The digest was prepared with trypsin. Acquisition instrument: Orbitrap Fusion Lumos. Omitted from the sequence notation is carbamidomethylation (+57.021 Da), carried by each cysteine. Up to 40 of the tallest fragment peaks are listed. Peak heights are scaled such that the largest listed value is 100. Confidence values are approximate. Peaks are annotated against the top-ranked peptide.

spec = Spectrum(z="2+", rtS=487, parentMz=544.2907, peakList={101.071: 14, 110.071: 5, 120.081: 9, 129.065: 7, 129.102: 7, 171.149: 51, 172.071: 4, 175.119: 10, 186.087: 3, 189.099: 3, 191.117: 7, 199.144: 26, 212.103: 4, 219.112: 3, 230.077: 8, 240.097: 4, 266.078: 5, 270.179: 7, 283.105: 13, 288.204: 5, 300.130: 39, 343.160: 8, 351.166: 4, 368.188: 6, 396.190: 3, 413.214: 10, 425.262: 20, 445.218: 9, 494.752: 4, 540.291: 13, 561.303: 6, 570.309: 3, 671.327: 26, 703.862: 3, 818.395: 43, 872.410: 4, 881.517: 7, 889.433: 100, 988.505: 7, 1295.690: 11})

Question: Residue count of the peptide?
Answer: It has 9 residues.

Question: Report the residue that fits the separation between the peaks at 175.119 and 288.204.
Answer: A gap of 113.085 fits leucine or isoleucine (L/I), residue mass 113.084.

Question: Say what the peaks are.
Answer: y1 at 175.119, y2 at 288.204, y3 at 425.262, y4 at 540.291, y5 at 671.327, y6 at 818.395, y7 at 889.433, y7^2 at 445.218, y8 at 988.505, y8^2 at 494.752, b2 at 199.144, b3 at 270.179, y7-NH3 at 872.410, a2 at 171.149, int. AF-CO at 191.117, int. AF at 219.112, imm. H at 110.071, imm. F at 120.081

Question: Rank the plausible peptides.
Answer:
1. VVAFMDHIR - 99%

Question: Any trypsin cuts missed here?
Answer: No, none.

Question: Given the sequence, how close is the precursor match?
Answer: Taking 544.2895 as the calculated m/z, the error equals +2.2 ppm.